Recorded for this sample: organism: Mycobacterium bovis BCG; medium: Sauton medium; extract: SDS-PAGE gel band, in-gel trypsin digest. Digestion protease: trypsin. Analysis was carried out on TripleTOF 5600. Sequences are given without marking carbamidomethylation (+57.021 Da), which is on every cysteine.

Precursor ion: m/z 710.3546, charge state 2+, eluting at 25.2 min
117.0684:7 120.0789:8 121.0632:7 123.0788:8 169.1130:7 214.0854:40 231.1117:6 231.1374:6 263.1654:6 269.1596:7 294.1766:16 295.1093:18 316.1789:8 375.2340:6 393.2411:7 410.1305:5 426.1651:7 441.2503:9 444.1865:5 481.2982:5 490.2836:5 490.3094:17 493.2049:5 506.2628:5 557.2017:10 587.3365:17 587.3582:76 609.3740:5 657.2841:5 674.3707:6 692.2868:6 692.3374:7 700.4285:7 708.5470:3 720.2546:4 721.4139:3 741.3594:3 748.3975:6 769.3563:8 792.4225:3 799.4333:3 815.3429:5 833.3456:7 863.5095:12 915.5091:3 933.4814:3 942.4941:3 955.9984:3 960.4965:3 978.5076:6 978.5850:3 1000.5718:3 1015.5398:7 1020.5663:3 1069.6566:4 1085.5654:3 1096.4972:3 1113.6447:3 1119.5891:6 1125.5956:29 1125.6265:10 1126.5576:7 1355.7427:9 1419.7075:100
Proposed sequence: FM[Oxidation]FDYIPPVFK [very high, 99%]
PTMs: oxidation on M2 | Precursor mass error: +0.1 ppm | Cleavages seen: 8 of 10 | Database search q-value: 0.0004 | Measured neutral mass: 1418.695 Da | Residues whose order the peaks leave open: F1-M2, F10-K11
Marked peaks:
117.0684 7 unknown
120.0789 8 Imm-F
121.0632 7 unknown
123.0788 8 unknown
169.1130 7 unknown
214.0854 40 unknown
231.1117 6 b2-CH4SO
231.1374 6 unknown
263.1654 6 unknown
269.1596 7 unknown
294.1766 16 y2
295.1093 18 b2
316.1789 8 unknown
375.2340 6 y3-H2O
393.2411 7 y3
410.1305 5 unknown
426.1651 7 int(FDY)
441.2503 9 int(PPVF)
444.1865 5 unknown
481.2982 5 unknown
490.2836 5 unknown
490.3094 17 y4
493.2049 5 b4-CH4SO
506.2628 5 unknown
557.2017 10 b4
587.3365 17 unknown
587.3582 76 y5
609.3740 5 unknown
657.2841 5 unknown
674.3707 6 unknown
692.2868 6 unknown
692.3374 7 unknown
700.4285 7 y6
708.5470 3 unknown
720.2546 4 b5
721.4139 3 unknown
741.3594 3 unknown
748.3975 6 unknown
769.3563 8 b6-CH4SO
792.4225 3 unknown
799.4333 3 unknown
815.3429 5 b6-H2O
833.3456 7 b6
863.5095 12 y7
915.5091 3 unknown
933.4814 3 unknown
942.4941 3 unknown
955.9984 3 unknown
960.4965 3 y8-H2O
978.5076 6 y8
978.5850 3 unknown
1000.5718 3 unknown
1015.5398 7 unknown
1020.5663 3 unknown
1069.6566 4 unknown
1085.5654 3 unknown
1096.4972 3 unknown
1113.6447 3 unknown
1119.5891 6 unknown
1125.5956 29 y9
1125.6265 10 unknown
1126.5576 7 unknown
1355.7427 9 unknown
1419.7075 100 unknown